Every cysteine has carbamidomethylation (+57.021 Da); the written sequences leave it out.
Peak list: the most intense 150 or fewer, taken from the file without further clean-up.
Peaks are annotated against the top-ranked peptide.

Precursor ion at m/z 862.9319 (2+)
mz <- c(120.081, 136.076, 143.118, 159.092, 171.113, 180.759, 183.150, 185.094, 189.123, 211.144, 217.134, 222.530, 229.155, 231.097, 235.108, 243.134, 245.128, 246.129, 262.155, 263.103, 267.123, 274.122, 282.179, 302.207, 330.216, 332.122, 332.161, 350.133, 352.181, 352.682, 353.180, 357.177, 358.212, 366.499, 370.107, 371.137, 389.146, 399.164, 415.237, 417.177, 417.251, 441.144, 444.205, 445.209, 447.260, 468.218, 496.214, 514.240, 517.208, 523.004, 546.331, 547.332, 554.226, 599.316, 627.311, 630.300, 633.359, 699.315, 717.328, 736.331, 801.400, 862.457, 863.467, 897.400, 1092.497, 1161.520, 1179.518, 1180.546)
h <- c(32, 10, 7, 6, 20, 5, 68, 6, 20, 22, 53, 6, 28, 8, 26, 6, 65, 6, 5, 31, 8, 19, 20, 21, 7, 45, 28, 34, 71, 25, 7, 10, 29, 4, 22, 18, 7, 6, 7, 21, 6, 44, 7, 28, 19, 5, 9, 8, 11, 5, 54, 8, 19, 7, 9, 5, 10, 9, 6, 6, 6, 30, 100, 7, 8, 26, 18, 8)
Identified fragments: y2 +GL at 189.12, y3 +I at 302.21, y5 +PF at 546.33, y6 +S at 633.36, b2 +DF at 263.10, b3 +S at 350.13, b6 +ICL at 736.33, b9 +DQL at 1092.50, y2-H2O at 171.11, b3-H2O at 332.12, b4-H2O at 445.21, b10-H2O at 1161.52, a2 at 235.11, internal SPF at 332.16, internal LDQ at 357.18, internal PFI at 358.21, internal CLD at 389.15, internal DQLS at 444.21, internal CLDQ at 517.21, F immonium at 120.08, y5 M+1 at 547.33
Top candidate: DFSICLDQLSPFIGL [99%]
Modifications: only the fixed ones
Chemical formula: C79H121N17O24S
Precursor mass error: +0.1 ppm
Bonds covered: 7 of 14
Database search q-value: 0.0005
Protein: Apolipophorin (PSYICH_LOCUS3168, A0A9P0CET2)
Cleavage: one end was not made by the enzyme
Residues the ladder does not order: D1-F2, I4-L6, D7-L9, P11-F12, G14-L15

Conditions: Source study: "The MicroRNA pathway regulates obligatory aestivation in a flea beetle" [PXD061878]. The biological material was derived from Psylliodes chrysocephalus. Protease for the digest: trypsin. MS2 spectra: HCD, acquired on Q Exactive.